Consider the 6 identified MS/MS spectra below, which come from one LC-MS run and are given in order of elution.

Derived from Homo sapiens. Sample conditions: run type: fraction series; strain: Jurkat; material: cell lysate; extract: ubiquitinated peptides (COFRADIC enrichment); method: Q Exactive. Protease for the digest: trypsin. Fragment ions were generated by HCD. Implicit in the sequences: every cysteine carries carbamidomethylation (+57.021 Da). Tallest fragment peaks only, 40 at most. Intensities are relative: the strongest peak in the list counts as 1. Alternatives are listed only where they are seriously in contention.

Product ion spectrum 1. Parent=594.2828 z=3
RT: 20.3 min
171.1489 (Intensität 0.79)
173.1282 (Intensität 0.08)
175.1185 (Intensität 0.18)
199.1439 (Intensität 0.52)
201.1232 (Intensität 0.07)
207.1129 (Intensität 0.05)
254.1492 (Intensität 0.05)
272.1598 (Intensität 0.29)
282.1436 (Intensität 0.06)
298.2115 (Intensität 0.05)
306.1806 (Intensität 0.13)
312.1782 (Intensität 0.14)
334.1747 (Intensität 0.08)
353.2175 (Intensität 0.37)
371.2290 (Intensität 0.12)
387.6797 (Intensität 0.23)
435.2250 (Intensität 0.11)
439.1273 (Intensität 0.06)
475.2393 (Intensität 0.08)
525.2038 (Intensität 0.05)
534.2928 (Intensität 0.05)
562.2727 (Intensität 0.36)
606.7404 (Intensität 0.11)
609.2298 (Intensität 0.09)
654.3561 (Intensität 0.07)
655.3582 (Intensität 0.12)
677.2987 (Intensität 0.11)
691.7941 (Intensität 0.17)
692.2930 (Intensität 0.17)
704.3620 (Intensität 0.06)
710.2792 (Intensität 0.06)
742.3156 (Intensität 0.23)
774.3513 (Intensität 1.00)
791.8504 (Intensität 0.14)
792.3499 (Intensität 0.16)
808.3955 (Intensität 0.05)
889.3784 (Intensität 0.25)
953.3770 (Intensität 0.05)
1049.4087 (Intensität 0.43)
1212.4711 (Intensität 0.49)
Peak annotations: 175.1185 -> y1 +R, 312.1782 -> y2 +H, 475.2393 -> y3 +Y, 562.2727 -> y4 +S, 677.2987 -> y5 +D, 774.3513 -> y6 +P, 387.6797 -> y6(2+), 889.3784 -> y7 +D, 1049.4087 -> y8 +C, 525.2038 -> y8(2+), 1212.4711 -> y9 +Y, 606.7404 -> y9(2+), 691.7941 -> y10(2+) +K(ac), 742.3156 -> y11(2+) +T, 791.8504 -> y12(2+) +V, 199.1439 -> b2 +VV, 298.2115 -> b3 +V, 171.1489 -> a2, 173.1282 -> internal VT-CO, 201.1232 -> internal VT, 254.1492 -> internal TK(ac)-H2O, 272.1598 -> internal TK(ac), 306.1806 -> internal K(ac)Y-CO, 334.1747 -> internal K(ac)Y, 353.2175 -> internal VTK(ac)-H2O, 371.2290 -> internal VTK(ac), 435.2250 -> internal TK(ac)Y, 439.1273 -> internal YCD, 534.2928 -> internal VTK(ac)Y, 609.2298 -> internal K(ac)YCD, 692.2930 -> y10(2+) M+1, 792.3499 -> y12(2+) M+1
What it could be: {"VVVTK(ac)YCDPDSYHR": "high"}

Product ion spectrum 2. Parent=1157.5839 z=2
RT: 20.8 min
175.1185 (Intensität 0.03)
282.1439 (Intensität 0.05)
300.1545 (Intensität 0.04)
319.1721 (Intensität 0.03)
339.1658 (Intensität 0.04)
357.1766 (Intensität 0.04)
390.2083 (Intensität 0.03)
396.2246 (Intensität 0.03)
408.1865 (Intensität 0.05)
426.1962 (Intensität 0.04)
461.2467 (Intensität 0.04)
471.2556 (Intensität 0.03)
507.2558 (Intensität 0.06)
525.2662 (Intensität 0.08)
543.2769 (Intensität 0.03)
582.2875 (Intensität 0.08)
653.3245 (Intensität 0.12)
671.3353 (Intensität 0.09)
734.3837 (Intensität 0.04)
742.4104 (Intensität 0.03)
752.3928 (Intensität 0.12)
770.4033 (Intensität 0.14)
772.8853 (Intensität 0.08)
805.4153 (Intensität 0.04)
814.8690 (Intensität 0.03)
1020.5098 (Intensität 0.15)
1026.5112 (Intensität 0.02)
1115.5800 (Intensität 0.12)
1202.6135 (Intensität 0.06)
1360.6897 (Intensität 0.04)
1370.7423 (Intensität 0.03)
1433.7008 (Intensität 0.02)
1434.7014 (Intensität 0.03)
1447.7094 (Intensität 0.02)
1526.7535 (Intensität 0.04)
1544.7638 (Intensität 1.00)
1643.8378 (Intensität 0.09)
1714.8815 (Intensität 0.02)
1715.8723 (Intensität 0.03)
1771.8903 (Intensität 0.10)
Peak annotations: 175.1185 -> y1 +R, 319.1721 -> y3 +GS, 390.2083 -> y4 +A, 461.2467 -> y5 +A, 734.3837 -> y8 +TTA, 805.4153 -> y9 +A, 1115.5800 -> y13, 1202.6135 -> y14 +S, 1360.6897 -> y16 +GT, 1447.7094 -> y17 +S, 1544.7638 -> y18 +P, 772.8853 -> y18(2+), 1643.8378 -> y19 +V, 1714.8815 -> y20 +A, 1771.8903 -> y21 +G, 300.1545 -> b2 +(ac)-EK, 357.1766 -> b3 +G, 543.2769 -> b5 +SV, 671.3353 -> b7 +GA, 770.4033 -> b8 +V, 1526.7535 -> y18-H2O, 282.1439 -> b2-H2O, 339.1658 -> b3-H2O, 426.1962 -> b4-H2O, 525.2662 -> b5-H2O, 582.2875 -> b6-H2O, 653.3245 -> b7-H2O, 752.3928 -> b8-H2O, 742.4104 -> a8, 1715.8723 -> y20 M+1
What it could be: {"(ac)-EKGSVGAVPSGTSPGGVATTAAAGSR": "high"}

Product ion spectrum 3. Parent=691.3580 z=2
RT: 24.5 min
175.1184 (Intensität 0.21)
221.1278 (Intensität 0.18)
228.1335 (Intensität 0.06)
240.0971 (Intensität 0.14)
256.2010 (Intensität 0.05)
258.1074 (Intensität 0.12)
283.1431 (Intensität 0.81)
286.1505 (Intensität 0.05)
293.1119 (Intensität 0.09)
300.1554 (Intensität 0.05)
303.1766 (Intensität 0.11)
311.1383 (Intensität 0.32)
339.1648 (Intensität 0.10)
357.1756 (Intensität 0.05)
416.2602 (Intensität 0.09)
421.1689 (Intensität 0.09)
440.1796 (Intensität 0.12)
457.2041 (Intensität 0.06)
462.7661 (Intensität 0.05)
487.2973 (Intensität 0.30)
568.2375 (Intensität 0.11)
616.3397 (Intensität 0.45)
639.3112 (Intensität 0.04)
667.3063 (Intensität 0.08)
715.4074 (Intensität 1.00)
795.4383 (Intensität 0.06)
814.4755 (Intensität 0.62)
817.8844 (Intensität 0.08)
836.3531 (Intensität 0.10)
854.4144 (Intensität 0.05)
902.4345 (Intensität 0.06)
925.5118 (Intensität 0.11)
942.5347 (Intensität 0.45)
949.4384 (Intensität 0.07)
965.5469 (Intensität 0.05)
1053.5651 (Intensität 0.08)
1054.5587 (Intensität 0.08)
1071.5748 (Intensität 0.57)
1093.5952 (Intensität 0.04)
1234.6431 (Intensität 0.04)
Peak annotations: 175.1184 -> y1 +R, 303.1766 -> y2 +Q, 416.2602 -> y3 +I, 487.2973 -> y4 +A, 616.3397 -> y5 +Q(deam), 715.4074 -> y6 +V, 814.4755 -> y7 +V, 942.5347 -> y8 +Q, 1071.5748 -> y9 +E, 1234.6431 -> y10 +Y, 311.1383 -> b2 +FY, 440.1796 -> b3 +E, 568.2375 -> b4 +Q, 667.3063 -> b5 +V, 286.1505 -> y2-NH3, 925.5118 -> y8-NH3, 1053.5651 -> y9-H2O, 1054.5587 -> y9-NH3, 283.1431 -> a2, 639.3112 -> a5, 228.1335 -> internal QV, 240.0971 -> internal EQ-H2O, 258.1074 -> internal EQ, 293.1119 -> internal YE, 300.1554 -> internal VQ(deam)A, 339.1648 -> internal EQV-H2O, 357.1756 -> internal EQV, 421.1689 -> internal YEQ
What it could be: {"FYEQVVQ(deam)AIQR": "high"}

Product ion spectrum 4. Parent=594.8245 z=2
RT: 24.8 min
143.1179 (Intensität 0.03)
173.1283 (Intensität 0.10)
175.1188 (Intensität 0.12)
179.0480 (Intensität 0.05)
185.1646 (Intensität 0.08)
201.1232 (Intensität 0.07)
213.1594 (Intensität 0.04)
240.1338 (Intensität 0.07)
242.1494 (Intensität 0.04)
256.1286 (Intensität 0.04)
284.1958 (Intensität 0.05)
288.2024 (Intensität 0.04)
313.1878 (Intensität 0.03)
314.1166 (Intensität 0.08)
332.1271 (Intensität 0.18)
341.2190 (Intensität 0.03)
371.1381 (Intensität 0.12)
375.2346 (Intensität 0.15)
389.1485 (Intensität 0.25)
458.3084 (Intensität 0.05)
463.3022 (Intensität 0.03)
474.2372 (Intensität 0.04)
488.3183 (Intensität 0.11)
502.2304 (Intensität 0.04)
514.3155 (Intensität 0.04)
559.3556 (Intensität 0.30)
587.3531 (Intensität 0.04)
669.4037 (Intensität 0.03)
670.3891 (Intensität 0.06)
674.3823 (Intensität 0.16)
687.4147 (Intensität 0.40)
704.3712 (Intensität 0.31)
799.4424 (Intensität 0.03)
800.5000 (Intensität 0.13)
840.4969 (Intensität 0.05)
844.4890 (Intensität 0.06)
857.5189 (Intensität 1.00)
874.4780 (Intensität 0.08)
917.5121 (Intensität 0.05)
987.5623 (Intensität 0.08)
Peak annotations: 175.1188 -> y1 +R, 288.2024 -> y2 +L, 375.2346 -> y3 +S, 488.3183 -> y4 +L, 559.3556 -> y5 +A, 687.4147 -> y6 +Q, 800.5000 -> y7 +L, 857.5189 -> y8 +G, 669.4037 -> y6-H2O, 670.3891 -> y6-NH3, 840.4969 -> y8-NH3, 173.1283 -> internal LS-CO, 201.1232 -> internal LS, 242.1494 -> internal LQ, 313.1878 -> internal LQA
What it could be: {"(carb)-CKGLQALSLR": "fairly high"}

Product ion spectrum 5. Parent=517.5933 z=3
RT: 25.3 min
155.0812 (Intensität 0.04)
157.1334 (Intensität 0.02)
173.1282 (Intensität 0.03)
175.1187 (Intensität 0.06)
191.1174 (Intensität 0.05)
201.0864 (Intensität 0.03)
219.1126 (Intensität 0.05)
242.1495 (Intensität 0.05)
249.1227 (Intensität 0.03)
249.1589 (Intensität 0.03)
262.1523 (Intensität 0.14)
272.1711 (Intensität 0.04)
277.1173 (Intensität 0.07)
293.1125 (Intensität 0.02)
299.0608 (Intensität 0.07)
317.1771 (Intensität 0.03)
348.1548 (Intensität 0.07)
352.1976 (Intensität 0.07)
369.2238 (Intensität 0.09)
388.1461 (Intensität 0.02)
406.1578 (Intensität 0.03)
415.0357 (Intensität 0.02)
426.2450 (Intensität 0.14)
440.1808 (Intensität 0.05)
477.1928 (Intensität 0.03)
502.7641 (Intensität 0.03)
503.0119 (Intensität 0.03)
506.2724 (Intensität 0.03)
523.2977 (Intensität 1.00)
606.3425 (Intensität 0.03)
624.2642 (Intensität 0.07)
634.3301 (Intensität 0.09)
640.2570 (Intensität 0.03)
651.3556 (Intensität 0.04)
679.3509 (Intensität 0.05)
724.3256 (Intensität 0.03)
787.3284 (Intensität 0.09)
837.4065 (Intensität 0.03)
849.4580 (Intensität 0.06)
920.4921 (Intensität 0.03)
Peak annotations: 175.1187 -> y1 +R, 272.1711 -> y2 +P, 369.2238 -> y3 +P, 426.2450 -> y4 +G, 523.2977 -> y5 +P, 262.1523 -> y5(2+), 651.3556 -> y6 +Q, 219.1126 -> b2 +FA, 348.1548 -> b3 +E, 624.2642 -> b5 +FQ(deam), 787.3284 -> b6 +Y, 352.1976 -> y3-NH3, 506.2724 -> y5-NH3, 634.3301 -> y6-NH3, 191.1174 -> a2, 155.0812 -> internal PG, 201.0864 -> internal AE, 242.1495 -> internal LQ, 249.1227 -> internal EF-CO, 277.1173 -> internal EF, 293.1125 -> internal Q(deam)Y, 406.1578 -> internal EFQ(deam), 440.1808 -> internal FQ(deam)Y
What it could be: {"FAEFQ(deam)YLQPGPPR": "high"}

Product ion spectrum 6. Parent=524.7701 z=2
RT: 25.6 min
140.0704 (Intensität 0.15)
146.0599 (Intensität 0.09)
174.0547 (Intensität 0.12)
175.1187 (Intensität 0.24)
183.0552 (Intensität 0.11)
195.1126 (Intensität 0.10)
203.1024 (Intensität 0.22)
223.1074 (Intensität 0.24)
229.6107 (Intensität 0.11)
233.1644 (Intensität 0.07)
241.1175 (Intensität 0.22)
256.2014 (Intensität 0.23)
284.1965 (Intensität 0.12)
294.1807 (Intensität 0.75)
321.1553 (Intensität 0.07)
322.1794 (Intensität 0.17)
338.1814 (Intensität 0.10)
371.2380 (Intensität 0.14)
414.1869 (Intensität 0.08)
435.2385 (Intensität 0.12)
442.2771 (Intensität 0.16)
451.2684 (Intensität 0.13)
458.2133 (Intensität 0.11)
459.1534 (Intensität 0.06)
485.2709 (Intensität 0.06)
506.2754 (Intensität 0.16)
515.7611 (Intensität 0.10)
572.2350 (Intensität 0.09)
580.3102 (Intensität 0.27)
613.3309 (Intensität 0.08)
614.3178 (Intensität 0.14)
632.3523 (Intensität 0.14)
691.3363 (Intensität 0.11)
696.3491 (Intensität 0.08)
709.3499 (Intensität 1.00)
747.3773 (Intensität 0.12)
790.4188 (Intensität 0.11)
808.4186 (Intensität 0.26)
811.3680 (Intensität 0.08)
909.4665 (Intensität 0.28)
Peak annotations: 175.1187 -> y1 +R, 338.1814 -> y2 +Y, 451.2684 -> y3 +L, 580.3102 -> y4 +E, 709.3499 -> y5 +E, 808.4186 -> y6 +V, 909.4665 -> y7 +T, 140.0704 -> b1 +(ac)-P, 241.1175 -> b2 +T, 321.1553 -> y2-NH3, 691.3363 -> y5-H2O, 223.1074 -> b2-H2O, 322.1794 -> b3-H2O, 515.7611 -> precursor-H2O(2+)
What it could be: {"(ac)-PTVEELYR": "high"}